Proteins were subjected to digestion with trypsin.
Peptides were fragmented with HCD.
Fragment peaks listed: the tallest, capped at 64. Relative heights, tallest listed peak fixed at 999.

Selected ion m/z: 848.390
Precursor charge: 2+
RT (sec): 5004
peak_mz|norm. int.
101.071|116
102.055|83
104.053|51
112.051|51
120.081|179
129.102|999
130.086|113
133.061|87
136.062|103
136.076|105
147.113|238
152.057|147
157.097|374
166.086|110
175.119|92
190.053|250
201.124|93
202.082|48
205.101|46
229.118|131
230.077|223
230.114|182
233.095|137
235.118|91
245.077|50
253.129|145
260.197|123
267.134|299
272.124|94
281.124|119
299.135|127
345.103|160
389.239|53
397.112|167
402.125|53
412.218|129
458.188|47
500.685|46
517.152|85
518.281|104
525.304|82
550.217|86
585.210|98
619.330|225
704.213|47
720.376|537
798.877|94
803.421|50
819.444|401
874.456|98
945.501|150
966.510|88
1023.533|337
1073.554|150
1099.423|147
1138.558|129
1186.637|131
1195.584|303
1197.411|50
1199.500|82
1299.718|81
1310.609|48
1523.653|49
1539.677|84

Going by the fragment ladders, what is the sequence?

The precursor, m/z 848.390 with charge state 2+, has neutral mass 1694.765 Da.

y series read C-terminus first; origin at water plus a proton (19.018):
y1 147.113: +128.095 = K
y2 260.197: +113.084 = L/I
y3 389.239: +129.042 = E
y4 518.281: +129.042 = E
y5 619.330: +101.049 = T
y6 720.376: +101.046 = T
y7 819.444: +99.068 = V
y8 966.510: +147.066 = F
y9 1023.533: +57.023 = G
y10 1138.558: +115.025 = D
y11 1195.584: +57.026 = G
y12 1310.609: +115.025 = D
y14 1539.677: +229.068 = a gap (could be D + N, in either order)
From: last y ion; to: whole peptide (MH+); difference: 156.10 = a gap (could be R, or G + V, in either order)

b series read N-terminus first; origin at a proton (1.007):
b? 157.097: +156.090 = a gap (could be R, or G + V, in either order)
b? 272.124: +115.027 = D

Across the two ladders, b 272.124 to the complement of y 1310.609: 114.05 = N

Putting the steps together: <156.090>DNDGDGFVTTEELK. This is not a full sequence. L = Leu or Ile.

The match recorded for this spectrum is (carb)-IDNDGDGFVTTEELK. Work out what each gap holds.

(carb)-I accounts for the 156.090 gap (calc. 156.090).
Whole peptide: calculated 1694.764 Da, measured 1694.765.

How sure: very strong
Annotation: 102.055 [imm(E)], 120.081 [imm(F)], 129.102 [a1], 130.086 [y1-NH3], 147.113 [y1], 157.097 [b1], 201.124 [internal VT], 202.082 [internal DN-CO], 230.077 [internal DN], 260.197 [y2], 272.124 [b2], 345.103 [internal DND], 389.239 [y3], 402.125 [internal DNDG], 518.281 [y4], 619.330 [y5], 720.376 [y6], 819.444 [y7], 966.510 [y8], 1023.533 [y9], 1138.558 [y10], 1195.584 [y11], 1310.609 [y12], 1539.677 [y14]